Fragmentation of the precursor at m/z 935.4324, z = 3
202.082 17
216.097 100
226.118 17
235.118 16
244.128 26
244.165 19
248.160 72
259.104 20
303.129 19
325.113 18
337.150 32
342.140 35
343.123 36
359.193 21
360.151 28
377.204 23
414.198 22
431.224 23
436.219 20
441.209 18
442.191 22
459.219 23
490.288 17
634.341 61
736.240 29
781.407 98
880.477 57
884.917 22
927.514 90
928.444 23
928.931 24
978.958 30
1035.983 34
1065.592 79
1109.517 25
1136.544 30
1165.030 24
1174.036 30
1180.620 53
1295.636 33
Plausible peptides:
1. TNSGVEFNTSGSSNQDNGKVFGSLETK | 0.90
Elemental formula: C116H182N34O47
Theoretical neutral mass: 2803.2897 Da
Share of listed intensity explained: 60%
Backbone bonds with an ion: 11 of 26
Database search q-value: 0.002
From protein: AAEL001872-PA (AaeL_AAEL001872, Q17K02)
Protein positions: 34-60
Taxon: Aedes aegypti
Order not fixed by the main ion series: T1-N2, E6-N17, G18-K19, G22-S23, T26-K27
Annotation: 202.082 NS internal, 216.097 b2, 226.118 SGV-H2O internal, 244.128 SGV internal, 248.160 y2, 259.104 NSG internal, 303.129 b3, 342.140 b4-H2O, 343.123 b4-NH3, 359.193 y3-H2O, 360.151 b4, 377.204 y3, 431.224 a5, 441.209 b5-H2O, 442.191 b5-NH3, 459.219 b5, 490.288 y4, 634.341 y6, 781.407 y7, 880.477 y8, 1065.592 y10, 1165.030 y22-NH3++

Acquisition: Species listed for the study: Aedes aegypti and Dengue virus. The proteins were cleaved with trypsin.